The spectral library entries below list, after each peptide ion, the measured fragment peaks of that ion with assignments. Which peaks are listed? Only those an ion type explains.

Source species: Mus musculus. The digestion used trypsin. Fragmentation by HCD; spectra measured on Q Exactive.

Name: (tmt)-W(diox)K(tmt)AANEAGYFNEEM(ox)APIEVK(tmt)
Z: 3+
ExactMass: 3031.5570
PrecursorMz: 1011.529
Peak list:
120.08;18 (immonium F)
136.08;12 (immonium Y)
183.15;28 (internal-PI-CO)
211.14;14 (internal-PI)
230.17;63 (tag ion)
244.09;10 (internal-NE)
262.12;7 (internal-FN)
340.19;15 (internal-PIE)
373.14;6 (internal-NEE)
376.28;99 (y1)
403.25;5 (b2 2+)
407.76;8 (y5 2+)
438.77;6 (b3 2+)
448.24;7 (b1)
475.34;72 (y2)
531.31;24 (b5 2+)
586.38;12 (y3-H2O)
595.83;48 (b6 2+)
604.39;58 (y3)
631.35;32 (b7 2+)
659.86;77 (b8 2+)
717.47;18 (y4)
741.39;29 (b9 2+)
805.50;6 (b2)
814.52;100 (y5)
814.93;15 (b10 2+)
871.95;20 (b11 2+)
872.45;26 (b11 2+ 13C)
876.53;5 (b3)
877.54;6 (b3 13C)
885.56;27 (y6)
936.47;14 (b12 2+)
936.97;17 (b12 2+ 13C)
947.57;8 (b4)
968.60;14 (y7-CH4SO)
1000.99;13 (b13 2+)
1061.62;6 (b5)
1062.62;7 (b5 13C)
1190.66;11 (b6)
1261.70;6 (b7)
1262.71;7 (b7 13C)
1318.71;6 (b8)
1319.72;7 (b8 13C)
1481.77;5 (b9)
1482.78;6 (b9 13C)
END
Confidence in the match: fairly confident

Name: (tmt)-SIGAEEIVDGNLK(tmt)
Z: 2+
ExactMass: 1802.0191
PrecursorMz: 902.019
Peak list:
230.17;100 (tag ion)
289.21;14 (a1)
317.20;44 (b1)
376.28;40 (y1)
402.29;12 (a2)
430.29;18 (b2)
487.31;18 (b3)
489.36;14 (y2)
530.35;8 (a4)
558.35;14 (b4)
603.40;5 (y3)
643.40;2 (y4-NH3)
659.39;3 (a5)
660.43;48 (y4)
687.39;17 (b5)
775.45;9 (y5)
788.43;6 (a6)
816.43;29 (b6)
874.52;12 (y6)
893.01;2 (p-H2O 2+)
893.51;3 (p-NH3 2+)
929.52;15 (b7)
987.60;6 (y7)
1028.58;5 (b8)
1116.65;2 (y8)
1143.61;11 (b9)
1314.69;2 (b11)
1373.75;4 (y11)
END
Confidence in the match: confident